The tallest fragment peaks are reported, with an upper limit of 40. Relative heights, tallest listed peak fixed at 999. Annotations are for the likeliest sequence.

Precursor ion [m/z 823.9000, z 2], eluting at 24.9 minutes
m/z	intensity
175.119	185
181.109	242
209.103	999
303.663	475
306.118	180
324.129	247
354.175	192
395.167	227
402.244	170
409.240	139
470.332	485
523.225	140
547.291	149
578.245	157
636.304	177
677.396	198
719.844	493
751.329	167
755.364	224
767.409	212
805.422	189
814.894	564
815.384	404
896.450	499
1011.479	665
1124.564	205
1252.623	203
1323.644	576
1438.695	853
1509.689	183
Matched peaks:
* 209.103 = b2
* 1438.695 = y12
* 1011.479 = y8
* 1323.644 = y11
* 814.894 = precursor-H2O++
* 896.450 = y7
* 719.844 = y12++
* 815.384 = precursor-NH3++
* 324.129 = b3
* 181.109 = a2
* 395.167 = b4
* 755.364 = y13++
* 767.409 = y6
* 1124.564 = y9
* 1252.623 = y10
* 175.119 = y1
* 306.118 = b3-H2O
* 636.304 = b6
* 402.244 = y3
* 751.329 = b7
* 523.225 = b5
ID: HADAQLDEHEVVQR - 99%
PTMs: none
Molecular formula: C68H107N23O25
Theoretical neutral mass: 1645.7808 Da
Error: +2.8 ppm
Cleavages seen: 10 of 13
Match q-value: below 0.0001
Neutral mass: 1645.785 Da

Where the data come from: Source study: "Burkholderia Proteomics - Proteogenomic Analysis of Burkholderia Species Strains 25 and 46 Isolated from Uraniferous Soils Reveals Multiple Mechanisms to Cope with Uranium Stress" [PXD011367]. The origin of the sample is Burkholderia sp. H5.7(2011). Conditions of this sample: strain: SRS-46; genome: SAMN08567954; material: cells; treatment: uranyl nitrate; dose: 1000 µM uranium; time: 1 day; medium: 4 M medium with 0.04% yeast extract. Digestion of the proteins employed trypsin. The mass spectrometer was Q Exactive.